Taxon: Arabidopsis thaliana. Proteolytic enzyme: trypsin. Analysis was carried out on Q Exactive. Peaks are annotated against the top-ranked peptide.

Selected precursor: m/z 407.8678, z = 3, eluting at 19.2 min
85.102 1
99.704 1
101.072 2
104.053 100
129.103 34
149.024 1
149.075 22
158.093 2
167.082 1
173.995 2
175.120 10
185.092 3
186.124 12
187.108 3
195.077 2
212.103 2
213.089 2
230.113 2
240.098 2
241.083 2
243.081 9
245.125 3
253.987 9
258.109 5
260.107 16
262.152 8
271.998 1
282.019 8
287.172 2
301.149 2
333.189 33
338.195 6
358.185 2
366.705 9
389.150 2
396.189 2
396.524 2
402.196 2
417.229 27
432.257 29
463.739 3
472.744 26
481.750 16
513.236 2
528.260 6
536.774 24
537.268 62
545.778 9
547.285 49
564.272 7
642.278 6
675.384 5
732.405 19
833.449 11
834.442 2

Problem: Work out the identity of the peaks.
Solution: 175.120: y1 +R | 262.152: y2 +S | 333.189: y3 +A | 432.257: y4 +V | 547.285: y5 +D | 675.384: y6 +K | 338.195: y6^2 | 732.405: y7 +G | 366.705: y7^2 | 833.449: y8 +T | 417.229: y8^2 | 481.750: y9^2 +E | 545.778: y10^2 +Q | 260.107: b2 +MQ | 389.150: b3 +E | 158.093: y1-17 | 245.125: y2-17 | 472.744: y9-18^2 | 536.774: y10-18^2 | 537.268: y10-17^2 | 243.081: b2-17 | 402.196: prec-17^3 | 186.124: internal GK | 230.113: internal QE-28 | 240.098: internal QE-18 | 258.109: internal QE | 287.172: internal TGK | 301.149: internal GKD | 101.072: imm(Q) | 104.053: imm(M)

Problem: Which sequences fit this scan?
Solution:
#1 MQETGKDVASR, probability 0.99